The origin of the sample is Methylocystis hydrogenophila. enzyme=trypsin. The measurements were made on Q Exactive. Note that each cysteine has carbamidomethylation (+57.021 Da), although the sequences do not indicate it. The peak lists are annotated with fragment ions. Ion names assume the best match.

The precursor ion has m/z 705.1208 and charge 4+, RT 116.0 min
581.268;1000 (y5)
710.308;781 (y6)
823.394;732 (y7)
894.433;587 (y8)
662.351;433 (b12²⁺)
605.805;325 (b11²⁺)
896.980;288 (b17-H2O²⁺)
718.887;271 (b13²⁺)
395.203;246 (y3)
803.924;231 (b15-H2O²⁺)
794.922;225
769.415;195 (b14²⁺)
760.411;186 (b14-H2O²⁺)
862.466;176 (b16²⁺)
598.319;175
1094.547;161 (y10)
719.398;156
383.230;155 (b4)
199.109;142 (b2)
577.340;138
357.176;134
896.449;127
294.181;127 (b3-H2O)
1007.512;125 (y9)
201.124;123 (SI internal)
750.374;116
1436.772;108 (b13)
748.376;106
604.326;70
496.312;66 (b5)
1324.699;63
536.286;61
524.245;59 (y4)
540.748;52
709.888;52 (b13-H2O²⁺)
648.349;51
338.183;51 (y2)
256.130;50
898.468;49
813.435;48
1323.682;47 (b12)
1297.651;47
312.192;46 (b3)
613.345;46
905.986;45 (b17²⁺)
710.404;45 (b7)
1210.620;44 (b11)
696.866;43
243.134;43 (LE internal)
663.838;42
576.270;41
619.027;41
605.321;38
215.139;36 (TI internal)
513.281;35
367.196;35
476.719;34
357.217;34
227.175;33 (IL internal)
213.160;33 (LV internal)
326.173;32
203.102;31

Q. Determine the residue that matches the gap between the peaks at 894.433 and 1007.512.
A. The residue mass of leucine or isoleucine (L/I) is 113.084, which matches the gap of 113.079.

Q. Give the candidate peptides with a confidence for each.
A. {"PTIALVDDDRNILTSVSIALEGEGYR": "99%"}

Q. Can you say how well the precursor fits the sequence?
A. The theoretical value, m/z 705.1212, yields a relative error of -0.5 ppm.